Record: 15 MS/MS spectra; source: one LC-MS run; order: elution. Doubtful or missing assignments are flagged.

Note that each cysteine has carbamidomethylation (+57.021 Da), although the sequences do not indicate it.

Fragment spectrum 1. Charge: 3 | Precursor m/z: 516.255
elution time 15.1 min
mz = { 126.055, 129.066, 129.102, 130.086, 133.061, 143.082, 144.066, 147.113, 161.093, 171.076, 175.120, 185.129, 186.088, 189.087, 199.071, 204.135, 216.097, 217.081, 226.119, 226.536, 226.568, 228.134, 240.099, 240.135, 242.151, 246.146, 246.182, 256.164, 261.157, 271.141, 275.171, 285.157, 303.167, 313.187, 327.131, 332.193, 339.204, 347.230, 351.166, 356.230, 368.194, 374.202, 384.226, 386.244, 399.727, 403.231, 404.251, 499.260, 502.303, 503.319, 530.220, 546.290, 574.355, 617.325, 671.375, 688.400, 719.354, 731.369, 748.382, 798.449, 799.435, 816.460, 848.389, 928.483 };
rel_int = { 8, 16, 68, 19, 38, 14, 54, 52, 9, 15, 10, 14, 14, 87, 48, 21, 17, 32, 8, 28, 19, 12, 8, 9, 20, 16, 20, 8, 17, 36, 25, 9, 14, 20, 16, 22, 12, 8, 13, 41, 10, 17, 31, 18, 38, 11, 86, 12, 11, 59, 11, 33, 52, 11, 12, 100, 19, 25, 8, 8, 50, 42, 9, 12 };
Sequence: LKEQAEEGCNIAGK, probability 0.90
Chemical formula: C63H107N19O24S
Intensity explained: 14%
Backbone bonds with an ion: 6 of 13
Labelled peaks:
| m/z | ion |
|---|---|
| 129.10 | y1-H2O |
| 130.09 | y1-NH3 |
| 147.11 | y1 |
| 204.14 | y2 |
| 275.17 | y3 |
| 502.30 | y5 |
| 719.35 | y7 |
| 848.39 | y8 |
Apparently also in the isolation window: DTQNAVGTVK, 2+, precursor 516.77. Ions: b2 217.08, y2 246.18, y3 347.23, y4 404.25, y5 503.32, b5 530.22, y6 574.36, y7 688.40, y8 816.46

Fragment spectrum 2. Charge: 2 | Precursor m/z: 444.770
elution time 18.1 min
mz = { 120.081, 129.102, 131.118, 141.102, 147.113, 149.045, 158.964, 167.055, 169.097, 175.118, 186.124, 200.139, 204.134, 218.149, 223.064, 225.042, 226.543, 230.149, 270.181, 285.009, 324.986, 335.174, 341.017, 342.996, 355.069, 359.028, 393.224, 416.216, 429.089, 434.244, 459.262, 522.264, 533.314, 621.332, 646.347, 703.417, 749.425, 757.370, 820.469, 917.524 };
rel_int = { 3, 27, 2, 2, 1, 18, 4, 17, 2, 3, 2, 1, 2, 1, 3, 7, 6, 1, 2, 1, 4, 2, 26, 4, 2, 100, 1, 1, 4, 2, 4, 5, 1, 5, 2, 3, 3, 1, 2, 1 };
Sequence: GKGIVVMGK, probability 0.90
Chemical formula: C39H73N11O10S
Intensity explained: 15%
Backbone bonds with an ion: 6 of 8
Labelled peaks:
| m/z | ion |
|---|---|
| 129.10 | y1-H2O |
| 147.11 | y1 |
| 169.10 | b2-NH3 |
| 186.12 | b2 |
| 204.13 | y2 |
| 335.17 | y3 |
| 434.24 | y4 |
| 533.31 | y5 |
| 703.42 | y7 |
Apparently also in the isolation window: TKADPAKVEAFR, 3+, precursor 444.91. Ions: y1 175.12, b2 230.15, y3 393.22, b4 416.22, y4 522.26, y5 621.33, y6 749.43, y7 820.47, y8 917.52

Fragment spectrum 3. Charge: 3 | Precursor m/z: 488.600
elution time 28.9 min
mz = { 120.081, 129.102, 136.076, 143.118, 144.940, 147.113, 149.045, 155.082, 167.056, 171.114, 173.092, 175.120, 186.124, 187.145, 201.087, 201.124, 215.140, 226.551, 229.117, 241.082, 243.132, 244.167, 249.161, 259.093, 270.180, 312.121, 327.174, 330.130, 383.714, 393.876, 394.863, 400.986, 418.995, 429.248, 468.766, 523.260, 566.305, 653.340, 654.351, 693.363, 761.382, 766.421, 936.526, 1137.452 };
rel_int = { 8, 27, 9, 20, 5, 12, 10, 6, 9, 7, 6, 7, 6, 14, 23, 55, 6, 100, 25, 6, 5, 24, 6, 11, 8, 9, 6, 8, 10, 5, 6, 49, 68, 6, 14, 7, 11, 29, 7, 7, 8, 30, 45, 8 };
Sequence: VEEAVGIISHGQPK, probability 0.99
Chemical formula: C64H106N18O21
Intensity explained: 43%
Backbone bonds with an ion: 8 of 13
Labelled peaks:
| m/z | ion |
|---|---|
| 129.10 | y1-H2O |
| 147.11 | y1 |
| 201.12 | a2 |
| 229.12 | b2 |
| 244.17 | y2 |
| 270.18 | VGI internal |
| 312.12 | EEA-H2O internal |
| 327.17 | y6++ |
| 330.13 | EEA internal |
| 383.71 | y7++ |
| 429.25 | y4 |
| 468.77 | y9++ |
| 566.31 | y5 |
| 653.34 | y6 |
| 766.42 | y7 |
| 936.53 | y9 |

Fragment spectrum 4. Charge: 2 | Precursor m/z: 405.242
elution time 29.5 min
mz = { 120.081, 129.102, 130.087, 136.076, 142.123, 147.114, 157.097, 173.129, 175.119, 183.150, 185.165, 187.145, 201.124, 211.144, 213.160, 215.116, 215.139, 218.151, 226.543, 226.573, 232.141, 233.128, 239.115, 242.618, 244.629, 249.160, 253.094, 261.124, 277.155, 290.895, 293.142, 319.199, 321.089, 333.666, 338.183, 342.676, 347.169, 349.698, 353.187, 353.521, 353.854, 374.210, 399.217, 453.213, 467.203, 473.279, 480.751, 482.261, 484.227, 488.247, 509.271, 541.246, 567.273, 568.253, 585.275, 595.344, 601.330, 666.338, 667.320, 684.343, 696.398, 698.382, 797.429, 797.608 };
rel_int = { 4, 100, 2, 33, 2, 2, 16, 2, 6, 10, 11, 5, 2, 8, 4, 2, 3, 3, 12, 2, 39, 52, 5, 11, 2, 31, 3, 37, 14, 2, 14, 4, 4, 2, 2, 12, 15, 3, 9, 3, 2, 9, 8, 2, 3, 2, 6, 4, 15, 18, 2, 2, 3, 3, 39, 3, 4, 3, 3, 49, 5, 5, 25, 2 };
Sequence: ITLYTAK, probability 0.90
Chemical formula: C38H64N8O11
Intensity explained: 24%
Backbone bonds with an ion: 6 of 6
Labelled peaks:
| m/z | ion |
|---|---|
| 129.10 | y1-H2O |
| 130.09 | y1-NH3 |
| 136.08 | immonium Y |
| 147.11 | y1 |
| 187.15 | a2 |
| 201.12 | y2-NH3 |
| 215.14 | b2 |
| 218.15 | y2 |
| 319.20 | y3 |
| 473.28 | b4-H2O |
| 482.26 | y4 |
| 595.34 | y5 |
| 696.40 | y6 |
Apparently also in the isolation window: GVPYIVTHDGR, 3+, precursor 405.22. Ions: b2 157.10, y1 175.12, y2 232.14, y3 347.17, y4 484.23, y5 585.28, y6 684.34, y7 797.43

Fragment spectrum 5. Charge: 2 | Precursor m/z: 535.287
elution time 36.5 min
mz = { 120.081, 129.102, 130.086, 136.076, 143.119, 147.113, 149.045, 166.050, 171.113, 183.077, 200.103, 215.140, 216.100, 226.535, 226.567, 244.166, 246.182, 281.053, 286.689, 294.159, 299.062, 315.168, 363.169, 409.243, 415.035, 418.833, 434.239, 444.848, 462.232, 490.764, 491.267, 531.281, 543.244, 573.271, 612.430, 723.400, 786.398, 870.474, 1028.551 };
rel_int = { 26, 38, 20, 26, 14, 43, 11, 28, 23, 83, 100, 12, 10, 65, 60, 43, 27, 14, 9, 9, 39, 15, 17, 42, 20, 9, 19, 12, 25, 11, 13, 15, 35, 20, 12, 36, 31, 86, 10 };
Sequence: AQFTNVYVK, probability 0.99
Chemical formula: C50H76N12O14
Intensity explained: 55%
Backbone bonds with an ion: 5 of 8
Labelled peaks:
| m/z | ion |
|---|---|
| 120.08 | immonium F |
| 129.10 | y1-H2O |
| 130.09 | y1-NH3 |
| 136.08 | immonium Y |
| 147.11 | y1 |
| 183.08 | b2-NH3 |
| 200.10 | b2 |
| 216.10 | TN internal |
| 246.18 | y2 |
| 315.17 | TNV internal |
| 363.17 | FTN internal |
| 409.24 | y3 |
| 462.23 | FTNV internal |
| 490.76 | y8-H2O++ |
| 491.27 | y8-H2O++ iso1 |
| 723.40 | y6 |
| 870.47 | y7 |

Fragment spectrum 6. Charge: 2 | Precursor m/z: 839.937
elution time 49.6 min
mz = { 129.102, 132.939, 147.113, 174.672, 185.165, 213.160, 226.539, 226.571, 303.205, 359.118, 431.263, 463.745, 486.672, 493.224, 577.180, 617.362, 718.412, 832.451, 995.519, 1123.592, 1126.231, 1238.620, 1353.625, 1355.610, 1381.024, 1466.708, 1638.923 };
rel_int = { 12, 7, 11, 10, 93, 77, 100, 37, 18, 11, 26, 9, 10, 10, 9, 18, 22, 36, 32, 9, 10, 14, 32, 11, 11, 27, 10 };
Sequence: IVIDDQYNTSVQGVK, probability 0.99
Chemical formula: C73H119N19O26
Intensity explained: 65%
Backbone bonds with an ion: 11 of 14
Labelled peaks:
| m/z | ion |
|---|---|
| 129.10 | y1-H2O |
| 147.11 | y1 |
| 185.17 | a2 |
| 213.16 | b2 |
| 303.21 | y3 |
| 359.12 | DDQ internal |
| 431.26 | y4 |
| 617.36 | y6 |
| 718.41 | y7 |
| 832.45 | y8 |
| 995.52 | y9 |
| 1123.59 | y10 |
| 1238.62 | y11 |
| 1353.63 | y12 |
| 1466.71 | y13 |

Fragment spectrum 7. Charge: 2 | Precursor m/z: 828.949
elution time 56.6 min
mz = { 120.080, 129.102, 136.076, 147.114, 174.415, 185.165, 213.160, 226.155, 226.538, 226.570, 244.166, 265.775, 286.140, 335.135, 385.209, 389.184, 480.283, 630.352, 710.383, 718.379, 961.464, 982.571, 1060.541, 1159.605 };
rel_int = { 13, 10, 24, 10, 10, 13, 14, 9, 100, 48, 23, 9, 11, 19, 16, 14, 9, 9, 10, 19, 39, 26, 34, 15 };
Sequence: IVADVVVGADGVNSVSR, probability 0.90
Chemical formula: C70H121N21O25
Intensity explained: 34%
Backbone bonds with an ion: 5 of 16
Labelled peaks:
| m/z | ion |
|---|---|
| 185.17 | a2 |
| 213.16 | b2 |
| 286.14 | VAD internal |
| 385.21 | VADV internal |
| 480.28 | b5-H2O |
| 718.38 | y7 |
| 961.46 | y10 |
| 1060.54 | y11 |
| 1159.61 | y12 |

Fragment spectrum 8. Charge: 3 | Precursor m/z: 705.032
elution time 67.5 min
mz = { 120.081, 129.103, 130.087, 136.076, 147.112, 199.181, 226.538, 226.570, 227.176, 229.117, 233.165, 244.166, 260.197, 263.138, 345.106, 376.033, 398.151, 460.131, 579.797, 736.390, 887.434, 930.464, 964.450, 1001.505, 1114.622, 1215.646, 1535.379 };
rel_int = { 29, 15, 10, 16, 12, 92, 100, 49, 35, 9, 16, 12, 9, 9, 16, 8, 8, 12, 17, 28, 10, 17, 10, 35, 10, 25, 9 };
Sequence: LIIDDNDVTIAGHPSEYLK, probability 0.90
Chemical formula: C94H149N23O32
Intensity explained: 55%
Backbone bonds with an ion: 8 of 18
Labelled peaks:
| m/z | ion |
|---|---|
| 129.10 | y1-H2O |
| 130.09 | y1-NH3 |
| 136.08 | immonium Y |
| 147.11 | y1 |
| 199.18 | a2 |
| 227.18 | b2 |
| 229.12 | ID internal |
| 260.20 | y2 |
| 345.11 | DDN internal |
| 460.13 | DDND internal |
| 736.39 | y6 |
| 887.43 | y16++ |
| 930.46 | y8 |
| 1001.51 | y9 |
| 1215.65 | y11 |

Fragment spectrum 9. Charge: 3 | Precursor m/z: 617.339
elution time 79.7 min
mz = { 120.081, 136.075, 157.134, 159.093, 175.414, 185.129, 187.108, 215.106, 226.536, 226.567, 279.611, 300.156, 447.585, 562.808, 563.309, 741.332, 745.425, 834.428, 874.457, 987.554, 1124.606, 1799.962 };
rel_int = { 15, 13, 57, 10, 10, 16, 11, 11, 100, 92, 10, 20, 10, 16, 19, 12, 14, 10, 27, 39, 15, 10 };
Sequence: ALDVLDVHLESGEILAR, probability 0.90
Chemical formula: C81H136N22O27
Intensity explained: 42%
Backbone bonds with an ion: 6 of 16
Labelled peaks:
| m/z | ion |
|---|---|
| 157.13 | a2 |
| 185.13 | b2 |
| 300.16 | b3 |
| 562.81 | y10++ |
| 563.31 | y10++ iso1 |
| 745.43 | y7 |
| 874.46 | y8 |
| 987.55 | y9 |
| 1124.61 | y10 |

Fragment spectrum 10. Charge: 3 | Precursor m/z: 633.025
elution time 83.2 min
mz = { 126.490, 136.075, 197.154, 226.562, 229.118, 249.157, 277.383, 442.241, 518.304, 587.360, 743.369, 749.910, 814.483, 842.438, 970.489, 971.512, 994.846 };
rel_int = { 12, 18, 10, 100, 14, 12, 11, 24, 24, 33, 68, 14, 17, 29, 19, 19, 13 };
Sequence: RGIDVSDVQLNLPVMLK, probability 0.90
Chemical formula: C83H145N23O25S
Intensity explained: 47%
Backbone bonds with an ion: 6 of 16
Labelled peaks:
| m/z | ion |
|---|---|
| 229.12 | ID internal |
| 442.24 | b4 |
| 587.36 | y5 |
| 743.37 | b7 |
| 814.48 | y7 |
| 842.44 | b8 |
| 970.49 | b9 |

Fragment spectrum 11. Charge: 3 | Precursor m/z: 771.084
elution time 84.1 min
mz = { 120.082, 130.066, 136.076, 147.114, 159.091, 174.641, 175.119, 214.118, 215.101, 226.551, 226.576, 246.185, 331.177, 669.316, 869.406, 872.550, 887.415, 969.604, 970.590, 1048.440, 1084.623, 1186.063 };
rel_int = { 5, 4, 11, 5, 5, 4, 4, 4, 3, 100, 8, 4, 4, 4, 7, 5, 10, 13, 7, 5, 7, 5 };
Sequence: EASGLKDADVQLDPTAIDVLIK, probability 0.60 / anything else, probability 0.40
Labelled peaks:
| m/z | ion |
|---|---|
| 147.11 | y1 |
| 869.41 | b9-H2O |
| 872.55 | y8 |
| 887.42 | b9 |
| 969.60 | y9 |
| 1084.62 | y10 |

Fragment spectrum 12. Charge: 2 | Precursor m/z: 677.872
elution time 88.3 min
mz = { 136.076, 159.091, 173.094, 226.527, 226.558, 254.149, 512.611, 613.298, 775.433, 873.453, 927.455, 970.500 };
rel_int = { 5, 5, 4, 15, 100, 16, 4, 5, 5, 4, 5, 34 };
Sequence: ASLLPFLTSYSR, probability 0.90
Chemical formula: C63H99N15O18
Intensity explained: 32%
Backbone bonds with an ion: 3 of 11
Labelled peaks:
| m/z | ion |
|---|---|
| 136.08 | immonium Y |
| 254.15 | b3-H2O |
| 613.30 | y5 |
| 873.45 | y7 |
| 970.50 | y8 |

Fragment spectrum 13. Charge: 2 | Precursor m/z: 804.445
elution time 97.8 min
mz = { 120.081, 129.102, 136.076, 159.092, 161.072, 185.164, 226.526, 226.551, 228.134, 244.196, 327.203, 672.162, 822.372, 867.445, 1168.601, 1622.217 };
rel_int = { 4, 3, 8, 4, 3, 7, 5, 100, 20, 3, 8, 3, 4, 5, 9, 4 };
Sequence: LNVLGLMNTYIASAK, probability 0.90
Chemical formula: C72H122N18O21S
Intensity explained: 28%
Backbone bonds with an ion: 4 of 14
Labelled peaks:
| m/z | ion |
|---|---|
| 129.10 | y1-H2O |
| 136.08 | immonium Y |
| 228.13 | b2 |
| 327.20 | b3 |
| 867.45 | y8 |
| 1168.60 | y11 |

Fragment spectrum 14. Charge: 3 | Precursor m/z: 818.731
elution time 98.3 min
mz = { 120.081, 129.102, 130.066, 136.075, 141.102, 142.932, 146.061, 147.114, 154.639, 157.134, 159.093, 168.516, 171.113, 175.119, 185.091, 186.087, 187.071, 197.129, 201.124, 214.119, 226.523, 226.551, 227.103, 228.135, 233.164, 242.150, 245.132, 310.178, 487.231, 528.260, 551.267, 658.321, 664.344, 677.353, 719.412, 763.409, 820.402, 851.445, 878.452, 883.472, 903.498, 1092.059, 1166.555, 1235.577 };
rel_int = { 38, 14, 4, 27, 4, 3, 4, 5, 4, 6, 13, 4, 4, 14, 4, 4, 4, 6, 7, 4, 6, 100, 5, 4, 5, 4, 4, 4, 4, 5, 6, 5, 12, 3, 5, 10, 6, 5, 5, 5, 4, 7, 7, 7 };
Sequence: HIDNALVVNAGDAMDFLSGGFYK, probability 0.90
Chemical formula: C110H164N28O34S
Intensity explained: 32%
Backbone bonds with an ion: 7 of 22
Labelled peaks:
| m/z | ion |
|---|---|
| 120.08 | immonium F |
| 129.10 | y1-H2O |
| 136.08 | immonium Y |
| 147.11 | y1 |
| 310.18 | y2 |
| 551.27 | b5 |
| 658.32 | y6 |
| 664.34 | b6 |
| 763.41 | b7 |
| 1235.58 | y11 |

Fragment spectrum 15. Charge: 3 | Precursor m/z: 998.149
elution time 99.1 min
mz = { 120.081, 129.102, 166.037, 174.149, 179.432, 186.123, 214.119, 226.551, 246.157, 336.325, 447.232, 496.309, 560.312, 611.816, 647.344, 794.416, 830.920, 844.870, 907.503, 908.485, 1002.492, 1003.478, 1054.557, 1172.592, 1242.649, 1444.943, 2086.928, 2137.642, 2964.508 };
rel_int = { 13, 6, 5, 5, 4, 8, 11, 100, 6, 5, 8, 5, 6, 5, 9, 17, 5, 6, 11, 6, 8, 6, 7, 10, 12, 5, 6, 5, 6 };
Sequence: NVIDEYENFNSPVSAATSFLFSLASNR, probability 0.45 / NVIDEYENFNSPVSAATSFLFSIASNR, probability 0.45
Mass alone cannot separate the I and L versions.
Labelled peaks (top candidate):
| m/z | ion |
|---|---|
| 120.08 | immonium F |
| 186.12 | a2 |
| 214.12 | b2 |
| 447.23 | y4 |
| 560.31 | y5 |
| 647.34 | y6 |
| 794.42 | y7 |
| 907.50 | y8 |
| 1054.56 | y9 |
| 1242.65 | y11 |

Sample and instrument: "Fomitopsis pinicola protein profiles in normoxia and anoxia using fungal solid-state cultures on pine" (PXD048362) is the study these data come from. Species of origin: Fomitopsis pinicola. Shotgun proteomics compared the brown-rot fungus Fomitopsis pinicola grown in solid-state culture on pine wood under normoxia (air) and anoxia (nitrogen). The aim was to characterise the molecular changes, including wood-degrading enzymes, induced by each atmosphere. Cleavage enzyme: trypsin. What were the spectra measured on? Orbitrap Exploris 480.